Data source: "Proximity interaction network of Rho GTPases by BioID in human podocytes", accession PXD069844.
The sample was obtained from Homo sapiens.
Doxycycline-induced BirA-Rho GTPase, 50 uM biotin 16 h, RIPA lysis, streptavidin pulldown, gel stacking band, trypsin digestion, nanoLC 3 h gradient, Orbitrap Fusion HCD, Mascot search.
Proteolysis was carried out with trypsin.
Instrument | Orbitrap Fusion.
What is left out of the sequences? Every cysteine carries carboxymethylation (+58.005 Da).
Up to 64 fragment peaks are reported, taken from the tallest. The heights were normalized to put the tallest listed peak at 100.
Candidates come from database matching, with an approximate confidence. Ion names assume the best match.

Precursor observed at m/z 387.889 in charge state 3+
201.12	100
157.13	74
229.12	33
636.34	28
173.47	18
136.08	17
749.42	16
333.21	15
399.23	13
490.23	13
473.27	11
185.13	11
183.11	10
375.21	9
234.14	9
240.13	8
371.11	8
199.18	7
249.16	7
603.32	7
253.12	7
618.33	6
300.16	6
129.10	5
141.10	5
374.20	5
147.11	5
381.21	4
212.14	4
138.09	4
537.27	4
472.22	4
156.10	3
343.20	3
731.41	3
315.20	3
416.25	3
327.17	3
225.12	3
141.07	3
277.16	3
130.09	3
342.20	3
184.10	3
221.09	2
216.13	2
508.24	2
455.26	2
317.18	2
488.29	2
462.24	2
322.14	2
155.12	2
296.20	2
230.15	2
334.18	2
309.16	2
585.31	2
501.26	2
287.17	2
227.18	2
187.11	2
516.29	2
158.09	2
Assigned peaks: -
Call: not identified